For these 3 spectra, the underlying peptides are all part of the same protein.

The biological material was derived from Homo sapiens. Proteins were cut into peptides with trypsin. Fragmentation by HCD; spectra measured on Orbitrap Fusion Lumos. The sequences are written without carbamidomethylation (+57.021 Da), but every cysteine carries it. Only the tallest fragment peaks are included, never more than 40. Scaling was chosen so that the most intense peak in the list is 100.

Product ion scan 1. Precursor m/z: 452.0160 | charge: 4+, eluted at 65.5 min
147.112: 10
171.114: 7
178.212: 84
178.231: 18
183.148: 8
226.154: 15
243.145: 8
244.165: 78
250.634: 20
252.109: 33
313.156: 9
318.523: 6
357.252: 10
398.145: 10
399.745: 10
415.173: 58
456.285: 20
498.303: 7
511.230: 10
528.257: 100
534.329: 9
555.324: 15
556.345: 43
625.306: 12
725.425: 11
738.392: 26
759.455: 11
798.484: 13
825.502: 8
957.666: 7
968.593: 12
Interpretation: NHYIPLVGIK[+114.0429]GAALPK
Conf.: 99%
Other contenders: none in contention
Marked peaks: 147.112 [y1]; 171.114 [int(GI)]; 226.154 [y2-H2O]; 244.165 [y2]; 252.109 [b2]; 313.156 [b5(2+)]; 357.252 [y3]; 398.145 [b3-NH3]; 399.745 [y7(2+)]; 415.173 [b3]; 456.285 [y8(2+)]; 511.230 [b4-NH3]; 528.257 [b4]; 534.329 [y10(2+)]; 556.345 [y6]; 625.306 [b5]; 738.392 [b6]; 798.484 [y7]; 968.593 [y9]

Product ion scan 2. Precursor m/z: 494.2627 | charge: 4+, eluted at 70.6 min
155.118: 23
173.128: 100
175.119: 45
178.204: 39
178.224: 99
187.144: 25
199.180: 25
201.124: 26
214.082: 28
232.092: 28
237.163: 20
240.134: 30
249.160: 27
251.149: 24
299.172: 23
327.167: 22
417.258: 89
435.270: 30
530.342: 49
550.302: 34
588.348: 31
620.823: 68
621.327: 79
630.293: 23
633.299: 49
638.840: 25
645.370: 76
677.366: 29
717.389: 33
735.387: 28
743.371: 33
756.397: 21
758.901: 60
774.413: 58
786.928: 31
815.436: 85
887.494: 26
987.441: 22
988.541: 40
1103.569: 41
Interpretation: SGSLLYLHDTLEDIK[+114.0429]R
Conf.: 99%
Other contenders: none in contention
Marked peaks: 173.128 [int(SL-CO)]; 175.119 [y1]; 201.124 [int(SL)]; 214.082 [b3-H2O]; 232.092 [b3]; 251.149 [int(LH)]; 327.167 [b4-H2O]; 417.258 [y2]; 530.342 [y3]; 620.823 [y9(2+)]; 621.327 [b6]; 645.370 [y4]; 677.366 [y10(2+)]; 756.397 [y5-H2O]; 758.901 [y11(2+)]; 774.413 [y5]; 815.436 [y12(2+)]; 887.494 [y6]; 988.541 [y7]; 1103.569 [y8]

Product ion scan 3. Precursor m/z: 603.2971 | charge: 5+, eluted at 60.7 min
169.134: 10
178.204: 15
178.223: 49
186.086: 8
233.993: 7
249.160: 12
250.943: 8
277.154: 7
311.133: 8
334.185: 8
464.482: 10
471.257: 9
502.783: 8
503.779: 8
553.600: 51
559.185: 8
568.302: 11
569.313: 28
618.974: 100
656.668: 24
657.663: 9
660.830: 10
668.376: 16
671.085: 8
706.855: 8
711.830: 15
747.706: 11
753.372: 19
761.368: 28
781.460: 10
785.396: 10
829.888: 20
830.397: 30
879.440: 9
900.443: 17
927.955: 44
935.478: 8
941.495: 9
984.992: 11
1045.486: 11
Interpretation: ANK[+114.0429]SQECLIPVHVDGDGHCLVHAVSR
Conf.: 99%
Other contenders: none in contention
Marked peaks: 186.086 [b2]; 334.185 [int(PVH)]; 471.257 [y8(2+)]; 553.600 [y15(3+)]; 568.302 [y10(2+)]; 569.313 [y5]; 618.974 [y17(3+)]; 656.668 [y18(3+)]; 668.376 [y6]; 711.830 [y13(2+)]; 747.706 [y20(3+)]; 761.368 [y14(2+)]; 781.460 [y7]; 829.888 [y15(2+)]; 830.397 [y15(2+) iso1]; 879.440 [y16(2+)]; 927.955 [y17(2+)]; 941.495 [y8]; 1045.486 [b8]

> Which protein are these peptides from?
Deubiquitinating protein VCPIP1 (VCPIP1, Q96JH7).

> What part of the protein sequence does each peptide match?
SGSLLYLHDTLEDIKR (185-200), ANKSQECLIPVHVDGDGHCLVHAVSR (201-226), NHYIPLVGIKGAALPK (353-368).

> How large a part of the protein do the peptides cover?
5% of the protein: 58 of 1222 residues.